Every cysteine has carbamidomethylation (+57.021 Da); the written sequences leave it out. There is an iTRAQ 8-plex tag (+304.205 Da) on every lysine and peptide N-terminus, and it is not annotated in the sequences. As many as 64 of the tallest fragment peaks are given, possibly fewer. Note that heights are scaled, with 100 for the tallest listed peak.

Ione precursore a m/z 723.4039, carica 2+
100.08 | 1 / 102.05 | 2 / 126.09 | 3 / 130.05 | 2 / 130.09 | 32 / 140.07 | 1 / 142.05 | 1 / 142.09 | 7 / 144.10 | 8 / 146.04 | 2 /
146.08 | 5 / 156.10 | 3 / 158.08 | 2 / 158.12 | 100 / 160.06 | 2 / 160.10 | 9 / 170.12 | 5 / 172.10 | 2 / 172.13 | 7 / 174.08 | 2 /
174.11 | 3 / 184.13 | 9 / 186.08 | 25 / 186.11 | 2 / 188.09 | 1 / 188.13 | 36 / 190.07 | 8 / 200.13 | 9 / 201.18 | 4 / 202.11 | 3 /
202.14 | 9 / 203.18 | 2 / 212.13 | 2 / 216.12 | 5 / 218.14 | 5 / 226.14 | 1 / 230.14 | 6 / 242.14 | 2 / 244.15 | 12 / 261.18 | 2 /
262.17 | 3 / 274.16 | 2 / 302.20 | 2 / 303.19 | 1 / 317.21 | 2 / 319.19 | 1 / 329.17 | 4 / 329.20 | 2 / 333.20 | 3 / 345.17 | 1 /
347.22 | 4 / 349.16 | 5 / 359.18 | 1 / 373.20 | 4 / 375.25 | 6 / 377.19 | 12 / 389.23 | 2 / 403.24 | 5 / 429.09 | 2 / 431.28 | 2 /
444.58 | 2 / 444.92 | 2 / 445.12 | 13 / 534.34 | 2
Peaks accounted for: none
Leading candidate: no confident match
Neutral mass: 1444.793 Da

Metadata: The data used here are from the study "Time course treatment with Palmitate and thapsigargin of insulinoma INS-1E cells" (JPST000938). Species of origin: Rattus rattus. Experimental condition: material: INS-1E insulinoma cells; strain: INS-1E. Protein digestion was performed with trypsin. Note that the data were acquired on LTQ Orbitrap Velos with HCD fragmentation.